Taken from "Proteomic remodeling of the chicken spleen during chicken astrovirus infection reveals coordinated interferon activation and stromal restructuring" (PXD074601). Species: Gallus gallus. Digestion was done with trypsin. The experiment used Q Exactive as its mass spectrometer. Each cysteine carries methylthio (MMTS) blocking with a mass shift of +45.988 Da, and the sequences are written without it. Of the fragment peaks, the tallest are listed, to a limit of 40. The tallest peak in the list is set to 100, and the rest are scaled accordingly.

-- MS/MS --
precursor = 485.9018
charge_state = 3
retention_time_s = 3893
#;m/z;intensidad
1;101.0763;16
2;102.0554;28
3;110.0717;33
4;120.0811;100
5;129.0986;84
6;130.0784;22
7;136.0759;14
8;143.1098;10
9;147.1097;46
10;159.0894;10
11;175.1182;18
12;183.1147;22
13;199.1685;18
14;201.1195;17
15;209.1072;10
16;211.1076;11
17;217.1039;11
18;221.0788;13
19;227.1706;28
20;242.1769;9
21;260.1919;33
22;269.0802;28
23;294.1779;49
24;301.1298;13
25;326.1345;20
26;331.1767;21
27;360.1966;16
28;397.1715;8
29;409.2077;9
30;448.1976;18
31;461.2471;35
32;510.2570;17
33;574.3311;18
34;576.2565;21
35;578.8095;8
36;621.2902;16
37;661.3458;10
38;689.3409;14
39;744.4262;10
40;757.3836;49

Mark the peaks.
294.1779 y2 | 409.2077 y3 | 510.2570 y4 | 448.1976 b3 | 576.2565 b5 | 689.3409 b6 | 621.2902 y5-NH3 | 661.3458 a6 | 102.0554 E immonium | 110.0717 H immonium | 120.0811 F immonium | 136.0759 Y immonium

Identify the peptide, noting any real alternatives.
FYHAGLEQTDFK [very strong]

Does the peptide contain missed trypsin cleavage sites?
Missed sites: 0.

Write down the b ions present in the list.
b3, b5 and b6.